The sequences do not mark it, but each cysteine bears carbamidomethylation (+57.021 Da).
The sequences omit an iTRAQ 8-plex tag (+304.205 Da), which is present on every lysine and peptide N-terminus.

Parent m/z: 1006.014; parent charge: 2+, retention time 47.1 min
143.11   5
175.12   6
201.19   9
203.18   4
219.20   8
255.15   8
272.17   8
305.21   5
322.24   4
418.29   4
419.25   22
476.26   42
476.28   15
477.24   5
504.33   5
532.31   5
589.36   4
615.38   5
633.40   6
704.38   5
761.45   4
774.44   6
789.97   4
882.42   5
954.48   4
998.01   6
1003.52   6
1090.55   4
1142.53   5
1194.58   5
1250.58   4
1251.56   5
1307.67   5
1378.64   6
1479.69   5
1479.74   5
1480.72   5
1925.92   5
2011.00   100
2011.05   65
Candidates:
1. NLTQCSWLLDGFPR: 99%
Share of listed intensity explained: 33%
Protein match: GTP:AMP phosphotransferase AK3, mitochondrial (AK3, A0ABI7WSE2)
Residues: 81-94
Species: Felis catus
Order not shown by the fragments: L9-D10, G11-F12
Peak labels: 175.12 y1 | 255.15 y2-NH3 | 272.17 y2 | 305.21 intact tag | 419.25 b1 | 476.26 y4 | 615.38 b3-H2O | 704.38 y6 | 761.45 b4 | 1003.52 y8 | 1090.55 y9 | 1194.58 b7 | 1250.58 y10 | 1307.67 b8 | 1378.64 y11 | 1479.69 y12

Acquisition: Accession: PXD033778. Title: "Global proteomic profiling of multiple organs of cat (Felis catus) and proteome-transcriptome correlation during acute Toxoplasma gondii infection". Species: Felis catus. Cats were orally infected with Toxoplasma gondii PRU cysts or given PBS, and six organs were harvested on day 7 post-infection. iTRAQ 8-plex proteomics compared infected and control cats in each organ. The sample: time: 7 days post-infection. Proteins were subjected to digestion with trypsin. Analysis was carried out on TripleTOF 5600.